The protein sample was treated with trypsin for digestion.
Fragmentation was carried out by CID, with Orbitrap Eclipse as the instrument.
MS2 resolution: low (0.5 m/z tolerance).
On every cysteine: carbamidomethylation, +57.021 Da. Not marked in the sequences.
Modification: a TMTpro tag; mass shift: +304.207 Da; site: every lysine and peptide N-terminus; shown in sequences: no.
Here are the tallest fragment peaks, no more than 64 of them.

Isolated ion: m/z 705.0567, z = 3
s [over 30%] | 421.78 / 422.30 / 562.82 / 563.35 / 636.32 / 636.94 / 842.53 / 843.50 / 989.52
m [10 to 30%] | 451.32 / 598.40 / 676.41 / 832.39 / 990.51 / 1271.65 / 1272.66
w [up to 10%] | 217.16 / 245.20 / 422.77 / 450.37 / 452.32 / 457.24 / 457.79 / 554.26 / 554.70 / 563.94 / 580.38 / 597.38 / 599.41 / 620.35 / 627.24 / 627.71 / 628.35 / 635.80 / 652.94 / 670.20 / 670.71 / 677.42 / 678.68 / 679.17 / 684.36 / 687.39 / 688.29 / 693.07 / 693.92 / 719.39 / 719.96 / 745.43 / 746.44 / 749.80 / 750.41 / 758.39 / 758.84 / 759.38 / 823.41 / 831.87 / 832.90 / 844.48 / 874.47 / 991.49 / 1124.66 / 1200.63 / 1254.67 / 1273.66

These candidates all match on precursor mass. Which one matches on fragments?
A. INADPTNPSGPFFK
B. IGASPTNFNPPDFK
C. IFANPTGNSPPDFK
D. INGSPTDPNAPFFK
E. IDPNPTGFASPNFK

Pick D, INGSPTDPNAPFFK. Per candidate, the matched b and y ions number 8 for A, 3 for B, 5 for C, 16 for D and 4 for E.

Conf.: confident
Fragment matches: y4++ (421.78); y1+ (451.32); y1+ 13C (452.32); y5++ (457.24); y7++ (562.82); y2-H2O+ (580.38); y2+ (598.40); y2+ 13C (599.41); y8++ (620.35); b10++ (636.32); b4+ (676.41); b4+ 13C (677.42); y10++ (719.39); y3+ (745.43); y3+ 13C (746.44); b12++ (758.84); b13++ (832.39); y4+ (842.53); b6+ (874.47); b7+ (989.52); b7+ 13C (990.51); y7+ (1124.66); b9+ (1200.63); b10-NH3+ (1254.67); b10+ (1271.65); b10+ 13C (1272.66)